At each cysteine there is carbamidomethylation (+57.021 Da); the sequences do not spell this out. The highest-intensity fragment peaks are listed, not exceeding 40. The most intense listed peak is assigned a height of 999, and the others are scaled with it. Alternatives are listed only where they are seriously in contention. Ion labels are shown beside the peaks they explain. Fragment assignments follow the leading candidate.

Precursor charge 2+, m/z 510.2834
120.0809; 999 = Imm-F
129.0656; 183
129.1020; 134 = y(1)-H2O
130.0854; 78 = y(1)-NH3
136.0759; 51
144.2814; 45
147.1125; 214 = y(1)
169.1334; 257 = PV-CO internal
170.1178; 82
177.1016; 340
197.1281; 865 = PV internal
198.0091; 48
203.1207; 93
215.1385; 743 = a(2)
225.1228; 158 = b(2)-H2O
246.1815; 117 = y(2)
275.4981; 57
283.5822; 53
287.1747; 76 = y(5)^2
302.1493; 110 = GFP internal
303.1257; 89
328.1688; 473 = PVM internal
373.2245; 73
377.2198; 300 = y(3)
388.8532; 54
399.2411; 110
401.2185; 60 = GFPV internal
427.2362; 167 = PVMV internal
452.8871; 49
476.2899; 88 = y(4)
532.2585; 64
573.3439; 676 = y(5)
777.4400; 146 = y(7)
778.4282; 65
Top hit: EIGFPVMVK
Confidence: 0.99
Runners-up: none close
Precursor error: +0.1 ppm | Matched intensity: 80% | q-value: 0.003 | Residues whose order the peaks leave open: E1-I2, G3-F4

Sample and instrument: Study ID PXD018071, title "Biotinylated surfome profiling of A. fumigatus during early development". The sample was prepared from Aspergillus fumigatus CEA10. Protease: trypsin. Instrument | Q Exactive HF.